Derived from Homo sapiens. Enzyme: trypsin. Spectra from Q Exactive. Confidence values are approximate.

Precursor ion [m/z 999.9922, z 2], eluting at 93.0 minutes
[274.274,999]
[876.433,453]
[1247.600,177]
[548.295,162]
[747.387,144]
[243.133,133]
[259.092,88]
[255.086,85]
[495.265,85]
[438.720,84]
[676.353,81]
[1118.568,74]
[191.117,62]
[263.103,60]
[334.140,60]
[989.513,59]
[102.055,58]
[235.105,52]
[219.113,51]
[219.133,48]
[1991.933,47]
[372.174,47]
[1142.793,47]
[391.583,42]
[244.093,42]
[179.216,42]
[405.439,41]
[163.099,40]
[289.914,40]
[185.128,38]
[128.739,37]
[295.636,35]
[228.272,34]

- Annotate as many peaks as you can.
  219.133 [y2 +SL] | 548.295 [b3 +[iTRAQ8plex]-GAD] | 676.353 [b4 +Q] | 747.387 [b5 +A] | 876.433 [b6 +E] | 989.513 [b7 +L] | 1118.568 [b8 +E] | 1247.600 [b9 +E] | 334.140 [int(AFD)] | 372.174 [int(ELE)] | 102.055 [imm E]

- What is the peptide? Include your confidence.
  [iTRAQ8plex]-GADQAELEEIAFDSSL
Chance of being right: 0.99